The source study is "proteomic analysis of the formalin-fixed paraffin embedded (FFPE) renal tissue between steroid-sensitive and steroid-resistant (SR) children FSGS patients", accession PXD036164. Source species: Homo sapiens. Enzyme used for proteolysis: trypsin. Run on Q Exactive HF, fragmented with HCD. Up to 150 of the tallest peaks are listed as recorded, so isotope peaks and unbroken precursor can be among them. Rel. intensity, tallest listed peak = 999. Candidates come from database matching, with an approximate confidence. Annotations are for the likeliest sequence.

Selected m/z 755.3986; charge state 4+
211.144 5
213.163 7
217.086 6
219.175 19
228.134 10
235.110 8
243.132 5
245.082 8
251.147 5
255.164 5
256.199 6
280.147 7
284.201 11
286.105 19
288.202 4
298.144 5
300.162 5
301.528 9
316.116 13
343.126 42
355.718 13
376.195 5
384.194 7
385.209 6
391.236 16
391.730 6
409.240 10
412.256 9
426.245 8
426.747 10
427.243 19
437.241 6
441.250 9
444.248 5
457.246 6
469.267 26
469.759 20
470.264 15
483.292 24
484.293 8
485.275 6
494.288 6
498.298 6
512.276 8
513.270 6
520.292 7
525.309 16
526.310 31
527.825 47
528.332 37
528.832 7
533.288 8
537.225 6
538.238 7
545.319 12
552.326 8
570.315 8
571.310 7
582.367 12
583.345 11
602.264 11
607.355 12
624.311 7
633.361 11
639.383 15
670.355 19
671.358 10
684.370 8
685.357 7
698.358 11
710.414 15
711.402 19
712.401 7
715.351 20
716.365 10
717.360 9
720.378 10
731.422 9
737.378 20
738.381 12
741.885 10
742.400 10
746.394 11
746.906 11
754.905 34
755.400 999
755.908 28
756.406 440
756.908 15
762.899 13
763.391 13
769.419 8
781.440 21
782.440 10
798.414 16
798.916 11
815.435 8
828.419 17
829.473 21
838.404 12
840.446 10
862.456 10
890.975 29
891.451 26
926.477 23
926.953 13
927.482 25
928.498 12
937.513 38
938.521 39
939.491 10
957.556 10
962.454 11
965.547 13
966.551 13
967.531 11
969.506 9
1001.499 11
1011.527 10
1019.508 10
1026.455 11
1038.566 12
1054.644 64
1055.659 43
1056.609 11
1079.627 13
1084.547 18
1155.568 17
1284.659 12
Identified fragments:
  731.42 y6
  485.28 y8(2+) +HT
  1084.55 y9 +D
  1155.57 y10 +A
  762.90 y13(2+) +LQQ
  798.41 y14(2+) +A
  862.46 y15(2+) +Q
  890.98 y16(2+) +G
  926.48 y17(2+) +A
  1019.51 y19(2+) +DA
  284.20 b2 +(cam)-IL
  412.26 b3 +Q
  483.29 b4 +A
  582.37 b5 +V
  710.41 b6 +Q
  815.44 y7-17
  256.20 a2
  484.29 b4+i
  798.92 y14(2+)+i
Likeliest peptide: (cam)-ILQAVQAAEDAAGQALQQADHTWATVVR (70%)
Neutral mass: 3017.565 Da